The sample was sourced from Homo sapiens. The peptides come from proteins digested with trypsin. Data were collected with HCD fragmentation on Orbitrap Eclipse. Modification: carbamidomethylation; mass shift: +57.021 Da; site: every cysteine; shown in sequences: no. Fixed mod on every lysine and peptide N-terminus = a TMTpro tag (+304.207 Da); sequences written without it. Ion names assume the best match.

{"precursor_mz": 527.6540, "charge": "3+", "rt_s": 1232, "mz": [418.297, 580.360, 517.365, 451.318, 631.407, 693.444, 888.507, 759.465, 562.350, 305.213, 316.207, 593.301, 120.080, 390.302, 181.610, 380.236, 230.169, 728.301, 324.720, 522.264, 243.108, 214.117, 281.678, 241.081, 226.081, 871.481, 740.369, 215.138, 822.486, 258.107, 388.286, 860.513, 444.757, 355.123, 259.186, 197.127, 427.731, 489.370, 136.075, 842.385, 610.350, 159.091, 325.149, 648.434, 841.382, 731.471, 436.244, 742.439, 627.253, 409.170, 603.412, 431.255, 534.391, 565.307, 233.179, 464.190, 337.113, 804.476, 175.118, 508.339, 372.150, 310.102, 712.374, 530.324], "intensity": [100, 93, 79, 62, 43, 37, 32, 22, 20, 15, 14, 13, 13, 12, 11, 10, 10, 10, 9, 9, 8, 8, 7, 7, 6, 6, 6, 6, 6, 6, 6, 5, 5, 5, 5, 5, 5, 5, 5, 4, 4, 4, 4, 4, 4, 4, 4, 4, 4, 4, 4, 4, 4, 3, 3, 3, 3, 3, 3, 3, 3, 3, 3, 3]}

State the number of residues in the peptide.
Its length is 8 residues.

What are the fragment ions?
y(1) +K 451.318, y(2) +E 580.360, y(3) +I 693.444, y(4) +E 822.486, b(1) +L 418.297, b(2) +V 517.365, b(3) +N 631.407, b(4) +Q 759.465, b(5) +E 888.507, y(2)-18 562.350, y(2)-18^2 281.678, y(4)-18 804.476, b(4)-17 742.439, b(5)-17 871.481, a(1) 390.302, a(2) 489.370, a(3) 603.412, a(4) 731.471, a(5) 860.513, int. VN 214.117, int. NQ 243.108, int. QE 258.107, int. NQE 372.150, whole tag 305.213

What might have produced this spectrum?
LVNQEIEK
Probability: 99%
Other contenders: none close

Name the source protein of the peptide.
KH domain-containing, RNA-binding, signal transduction-associated protein 3 (KHDRBS3, O75525), residues 26 to 33.